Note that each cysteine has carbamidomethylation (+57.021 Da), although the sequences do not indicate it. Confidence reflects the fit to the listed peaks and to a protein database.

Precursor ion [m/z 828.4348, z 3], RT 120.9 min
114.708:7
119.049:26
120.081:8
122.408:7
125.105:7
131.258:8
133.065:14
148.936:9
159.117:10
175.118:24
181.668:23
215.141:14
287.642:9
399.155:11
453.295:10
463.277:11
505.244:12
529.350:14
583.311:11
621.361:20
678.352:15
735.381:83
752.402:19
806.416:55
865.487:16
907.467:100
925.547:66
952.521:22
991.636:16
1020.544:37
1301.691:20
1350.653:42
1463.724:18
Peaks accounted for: 175.118 y(1) +R, 678.352 y(5), 735.381 y(6) +G, 806.416 y(7) +A, 907.467 y(8) +T, 1020.544 y(9) +L, 621.361 b(6), 752.402 b(7) +M, 865.487 b(8) +L, 952.521 b(9) +S, 1350.653 b(13), 1463.724 b(14) +L, 1301.691 y(12)-H2O, 215.141 int. LT
Plausible peptides:
1) LPEPLAMLSPDEGLLTAGW[Dioxidation]ATLR, 85%
Formula: C111H179N27O35S
Backbone bonds with an ion: 11 of 22
Protein: Alkyl hydroperoxide reductase Rv2159c (Rv2159c, O06218)
Protein positions: 33-55
Species: Mycobacterium tuberculosis
Neutral mass: 2482.283 Da

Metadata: The origin of the sample is Mycobacterium tuberculosis H37Rv. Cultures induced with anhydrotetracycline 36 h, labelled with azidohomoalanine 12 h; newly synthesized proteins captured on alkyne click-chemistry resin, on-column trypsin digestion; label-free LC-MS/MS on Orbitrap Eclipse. Enzyme: trypsin. Spectrometer: Orbitrap Eclipse.